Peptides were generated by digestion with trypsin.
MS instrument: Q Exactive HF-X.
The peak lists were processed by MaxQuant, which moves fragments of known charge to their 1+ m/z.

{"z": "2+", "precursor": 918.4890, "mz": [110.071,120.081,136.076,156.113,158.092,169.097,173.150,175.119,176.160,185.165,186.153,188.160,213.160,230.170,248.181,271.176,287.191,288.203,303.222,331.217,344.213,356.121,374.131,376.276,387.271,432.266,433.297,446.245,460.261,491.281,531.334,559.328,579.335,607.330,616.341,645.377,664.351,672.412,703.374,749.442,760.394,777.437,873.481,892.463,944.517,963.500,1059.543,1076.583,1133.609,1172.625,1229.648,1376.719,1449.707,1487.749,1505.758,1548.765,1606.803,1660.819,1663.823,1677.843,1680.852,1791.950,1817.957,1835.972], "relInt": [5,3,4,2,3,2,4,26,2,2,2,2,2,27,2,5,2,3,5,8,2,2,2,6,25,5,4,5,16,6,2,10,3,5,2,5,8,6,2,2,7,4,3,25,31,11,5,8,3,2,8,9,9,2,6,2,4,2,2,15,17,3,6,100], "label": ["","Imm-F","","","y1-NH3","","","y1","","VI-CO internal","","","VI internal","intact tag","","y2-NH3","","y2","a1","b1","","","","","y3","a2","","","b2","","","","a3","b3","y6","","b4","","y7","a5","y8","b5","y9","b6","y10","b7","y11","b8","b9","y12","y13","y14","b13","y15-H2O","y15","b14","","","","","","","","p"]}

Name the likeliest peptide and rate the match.
1) [+229.1629]-TEFGLDALGSGGDVIR - 0.99